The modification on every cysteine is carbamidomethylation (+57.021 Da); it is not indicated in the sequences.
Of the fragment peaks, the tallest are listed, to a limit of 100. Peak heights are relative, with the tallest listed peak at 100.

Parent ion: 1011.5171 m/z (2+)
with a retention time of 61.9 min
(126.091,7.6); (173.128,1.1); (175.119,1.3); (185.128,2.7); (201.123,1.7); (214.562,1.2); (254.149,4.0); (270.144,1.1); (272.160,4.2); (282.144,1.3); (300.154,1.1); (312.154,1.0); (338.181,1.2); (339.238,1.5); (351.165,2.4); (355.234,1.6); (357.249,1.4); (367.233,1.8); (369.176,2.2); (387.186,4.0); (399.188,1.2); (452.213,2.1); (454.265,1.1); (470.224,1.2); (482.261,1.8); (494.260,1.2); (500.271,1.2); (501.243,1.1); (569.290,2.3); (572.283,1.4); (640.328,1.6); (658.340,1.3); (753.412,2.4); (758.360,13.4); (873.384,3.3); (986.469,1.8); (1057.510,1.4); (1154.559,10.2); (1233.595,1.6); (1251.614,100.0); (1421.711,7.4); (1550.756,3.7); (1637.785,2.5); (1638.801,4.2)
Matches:
1. LASLSEK(+42.01)PPAIDWAYYR | very strong
Elemental formula: C95H140N22O27; Theoretical neutral mass: 2021.0258 Da; Mass error: -3.1 ppm; Bonds covered: 15 of 16; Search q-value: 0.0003; Protein: ATP synthase peripheral stalk subunit d, mitochondrial (Atp5pd, Q9DCX2); Residues: 42-58; Residues whose order the peaks leave open: L1-A2
Assigned peaks: immonium K(ac)-NH3 126.09, SL-CO internal 173.13, y1 175.12, b2 185.13, SL internal 201.12, b3-H2O 254.15, b3 272.16, EK(+42.01)-H2O internal 282.14, EK(+42.01) internal 300.15, y2 338.18, b4-H2O 367.23, SEK(+42.01)-H2O internal 369.18, SEK(+42.01) internal 387.19, b5-H2O 454.27, EK(+42.01)PP internal 494.26, LSEK(+42.01) internal 500.27, y3 501.24, y4 572.28, b7-H2O 753.41, y5 758.36, y6 873.38, y7 986.47, y8 1057.51, y9 1154.56, y10-H2O 1233.60, y10 1251.61, y11 1421.71, y12 1550.76, y13 1637.79, y13 13C 1638.80

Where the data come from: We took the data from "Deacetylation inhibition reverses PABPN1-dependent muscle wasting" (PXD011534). Material from Mus musculus was analysed. Experimental condition: genotype: PABPN1 knockdown (shRNA); extract: acetyl-lysine peptide enrichment. Protein cleavage by trypsin. Instrument of acquisition: Q Exactive.